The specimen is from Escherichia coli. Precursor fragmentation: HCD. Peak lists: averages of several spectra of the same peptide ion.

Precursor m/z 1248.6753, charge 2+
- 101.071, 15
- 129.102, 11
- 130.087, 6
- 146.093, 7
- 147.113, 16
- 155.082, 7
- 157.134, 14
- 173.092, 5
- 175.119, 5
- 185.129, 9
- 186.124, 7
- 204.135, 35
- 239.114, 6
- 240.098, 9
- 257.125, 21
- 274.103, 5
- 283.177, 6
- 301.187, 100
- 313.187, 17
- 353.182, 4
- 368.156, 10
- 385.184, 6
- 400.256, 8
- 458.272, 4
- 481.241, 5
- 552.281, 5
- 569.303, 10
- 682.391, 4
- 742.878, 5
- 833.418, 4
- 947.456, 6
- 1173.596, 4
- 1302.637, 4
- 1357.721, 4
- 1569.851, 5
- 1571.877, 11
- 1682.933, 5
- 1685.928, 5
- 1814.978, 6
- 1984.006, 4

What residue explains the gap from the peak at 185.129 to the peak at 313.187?
Here the gap is 128.058, a match for glutamine (Q) with its residue mass of 128.059.

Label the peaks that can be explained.
147.11: y1 | 204.14: y2 | 301.19: y3 | 400.26: y4 | 1571.88: y15 | 1685.93: y16 | 1814.98: y17 | 185.13: b2 | 313.19: b3 | 569.30: b5 | 682.39: b6 | 1984.01: b18 | 129.10: y1-H2O | 130.09: y1-NH3 | 186.12: y2-H2O | 283.18: y3-H2O | 552.28: b5-NH3 | 157.13: a2 | 155.08: internal PG | 257.13: internal QQ | 385.18: internal QQQ | 101.07: imm Q

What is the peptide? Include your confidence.
#1 AIQQQIENPLAQQILSGELVPGK with a sodium ion in place of a proton (+21.982 Da); the site is not settled (confidence 99%)

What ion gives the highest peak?
The peak at m/z 301.187 is assigned to y3, which represents the last 3 residues (PGK), charge 1+.

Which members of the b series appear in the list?
b2, b3, b5, b6 and b18.